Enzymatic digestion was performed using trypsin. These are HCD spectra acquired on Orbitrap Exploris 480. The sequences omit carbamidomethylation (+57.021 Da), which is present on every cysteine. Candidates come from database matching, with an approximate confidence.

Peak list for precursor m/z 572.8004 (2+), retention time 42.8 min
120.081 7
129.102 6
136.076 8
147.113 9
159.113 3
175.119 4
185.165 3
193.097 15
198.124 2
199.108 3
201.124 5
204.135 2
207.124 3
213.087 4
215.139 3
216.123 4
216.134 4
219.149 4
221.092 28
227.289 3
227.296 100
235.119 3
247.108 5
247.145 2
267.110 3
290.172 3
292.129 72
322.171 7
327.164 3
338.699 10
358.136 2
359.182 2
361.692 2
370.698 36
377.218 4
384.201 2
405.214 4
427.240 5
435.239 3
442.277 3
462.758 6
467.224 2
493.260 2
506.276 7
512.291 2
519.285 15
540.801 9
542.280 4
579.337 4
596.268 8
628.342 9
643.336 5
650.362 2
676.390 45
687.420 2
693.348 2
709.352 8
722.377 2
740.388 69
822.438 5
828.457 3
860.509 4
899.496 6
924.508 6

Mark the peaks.
175.12 → y1
435.24 → y3
506.28 → y4
643.34 → y5
322.17 → y5²⁺
740.39 → y6
370.70 → y6²⁺
427.24 → y7²⁺
924.51 → y8
462.76 → y8²⁺
221.09 → b2
292.13 → b3
405.21 → b4
442.28 → y4-CH4SO
579.34 → y5-CH4SO
290.17 → y5-CH4SO²⁺
676.39 → y6-CH4SO
338.70 → y6-CH4SO²⁺
860.51 → y8-CH4SO
193.10 → a2
377.22 → a4
540.80 → parent-CH4SO²⁺
207.12 → int. PH-CO
235.12 → int. PH
136.08 → immonium Y

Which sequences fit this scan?
1. GYALPHAIM(+15.99)R	0.99

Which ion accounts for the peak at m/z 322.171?
You are looking at y5²⁺ at m/z 322.171, which corresponds to the last 5 residues (HAIMR), charge 2+.